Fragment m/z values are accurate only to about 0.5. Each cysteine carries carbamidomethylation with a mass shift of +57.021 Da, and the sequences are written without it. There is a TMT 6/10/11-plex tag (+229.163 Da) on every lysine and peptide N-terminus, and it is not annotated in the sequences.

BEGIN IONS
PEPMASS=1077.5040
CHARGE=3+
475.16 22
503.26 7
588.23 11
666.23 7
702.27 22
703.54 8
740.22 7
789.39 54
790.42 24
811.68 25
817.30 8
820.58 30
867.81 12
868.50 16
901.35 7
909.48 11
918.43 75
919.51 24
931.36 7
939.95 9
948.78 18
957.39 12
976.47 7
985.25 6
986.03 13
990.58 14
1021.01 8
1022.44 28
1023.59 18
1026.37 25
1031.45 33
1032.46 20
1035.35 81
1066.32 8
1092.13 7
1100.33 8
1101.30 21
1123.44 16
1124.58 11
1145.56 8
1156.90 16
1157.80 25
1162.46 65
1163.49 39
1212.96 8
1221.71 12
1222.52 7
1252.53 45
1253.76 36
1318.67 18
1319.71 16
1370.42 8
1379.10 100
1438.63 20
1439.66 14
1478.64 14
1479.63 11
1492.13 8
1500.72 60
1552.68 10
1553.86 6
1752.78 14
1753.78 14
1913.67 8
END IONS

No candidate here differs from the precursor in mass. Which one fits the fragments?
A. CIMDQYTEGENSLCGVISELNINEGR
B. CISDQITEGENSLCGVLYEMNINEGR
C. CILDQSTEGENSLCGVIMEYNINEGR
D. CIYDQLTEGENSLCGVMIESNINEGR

Answer D: CIYDQLTEGENSLCGVMIESNINEGR.

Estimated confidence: confident, 99%
Annotated peaks:
475.16	y4
503.26	b2
588.23	y5
666.23	b3
702.27	y6
740.22	y13++
789.39	y7
790.42	y7 isotope
867.81	b13-H2O++
901.35	y8-NH3
909.48	b5
918.43	y8
919.51	y8 isotope
957.39	b14++
976.47	b15-H2O++
985.25	b15++
1022.44	b6
1023.59	b6 isotope
1026.37	b16-H2O++ or b16-NH3++
1031.45	y9
1032.46	y9 isotope
1035.35	b16++
1100.33	b17++
1123.44	b7
1124.58	b7 isotope
1145.56	y10-NH3
1156.90	b18++
1162.46	y10
1163.49	y10 isotope
1221.71	b19++
1252.53	b8
1318.67	y12
1319.71	y12 isotope
1379.10	b22++
1438.63	b10
1439.66	b10 isotope
1478.64	y13
1479.63	y13 isotope
1552.68	b11
1553.86	b11 isotope
1752.78	b13
1753.78	b13 isotope